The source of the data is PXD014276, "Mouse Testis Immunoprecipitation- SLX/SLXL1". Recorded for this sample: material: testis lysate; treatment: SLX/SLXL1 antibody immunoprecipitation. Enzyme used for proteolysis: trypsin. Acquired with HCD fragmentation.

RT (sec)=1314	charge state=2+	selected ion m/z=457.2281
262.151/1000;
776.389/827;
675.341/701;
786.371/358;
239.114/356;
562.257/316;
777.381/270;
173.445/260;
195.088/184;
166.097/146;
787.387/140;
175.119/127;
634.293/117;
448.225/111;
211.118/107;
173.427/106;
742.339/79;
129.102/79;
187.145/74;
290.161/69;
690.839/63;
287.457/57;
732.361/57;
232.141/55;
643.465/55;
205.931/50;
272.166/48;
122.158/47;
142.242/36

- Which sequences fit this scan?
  {"HTLGQDSR": 0.99}

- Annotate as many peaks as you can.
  [(175.119, "y1+"), (262.151, "y2+"), (562.257, "y5+"), (675.341, "y6+"), (776.389, "y7+"), (239.114, "b2+"), (634.293, "b6-H2O+"), (211.118, "a2+"), (448.225, "parent-H2O++")]

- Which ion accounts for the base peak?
  m/z 262.151 is labelled y2+, which refers to the last 2 residues (SR), charge 1+.